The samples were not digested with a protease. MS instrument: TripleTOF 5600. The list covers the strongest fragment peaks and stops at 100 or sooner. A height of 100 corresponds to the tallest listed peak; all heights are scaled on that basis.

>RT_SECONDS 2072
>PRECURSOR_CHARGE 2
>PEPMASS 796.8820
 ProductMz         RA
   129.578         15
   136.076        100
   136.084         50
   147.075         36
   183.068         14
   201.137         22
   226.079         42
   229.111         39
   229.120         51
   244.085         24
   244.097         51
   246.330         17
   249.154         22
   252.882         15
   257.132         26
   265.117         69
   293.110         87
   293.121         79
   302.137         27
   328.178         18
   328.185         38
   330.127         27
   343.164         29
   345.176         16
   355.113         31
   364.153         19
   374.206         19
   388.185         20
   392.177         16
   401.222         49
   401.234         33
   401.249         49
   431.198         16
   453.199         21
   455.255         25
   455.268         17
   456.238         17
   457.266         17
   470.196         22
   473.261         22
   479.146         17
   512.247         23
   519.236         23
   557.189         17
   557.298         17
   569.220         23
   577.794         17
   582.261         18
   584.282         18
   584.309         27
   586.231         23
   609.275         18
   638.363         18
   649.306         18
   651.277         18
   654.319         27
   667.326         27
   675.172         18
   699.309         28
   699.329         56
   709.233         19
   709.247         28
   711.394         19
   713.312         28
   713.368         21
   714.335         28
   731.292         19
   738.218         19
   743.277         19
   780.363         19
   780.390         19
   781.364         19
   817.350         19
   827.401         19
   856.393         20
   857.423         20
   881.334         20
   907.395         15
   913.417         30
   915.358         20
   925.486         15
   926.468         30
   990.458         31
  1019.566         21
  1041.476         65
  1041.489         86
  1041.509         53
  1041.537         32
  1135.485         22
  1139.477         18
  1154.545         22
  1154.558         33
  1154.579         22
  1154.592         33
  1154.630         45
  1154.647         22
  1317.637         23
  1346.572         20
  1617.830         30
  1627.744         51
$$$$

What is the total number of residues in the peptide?
It contains 14 residues.

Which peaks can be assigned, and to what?
136.08,Y immonium
147.08,y2
229.12,b2
328.19,b3
456.24,b4
584.31,b5
649.31,y6-H2O
699.33,b6
780.39,b7-H2O
781.36,b7-NH3
926.47,b8
1041.49,b9
1154.58,b10
1317.64,b11

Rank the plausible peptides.
  DLVQQDVQDLYEAG (prob. 99%)

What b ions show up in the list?
b2, b3, b4, b5, b6, b8, b9, b10 and b11.

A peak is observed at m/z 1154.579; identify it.
Ion b10 is the peak at m/z 1154.579: the first 10 residues (DLVQQDVQDL), charge 1+.

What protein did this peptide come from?
Annexin A6 (ANXA6, P08133), residues 175 to 188.

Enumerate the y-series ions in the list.
y2.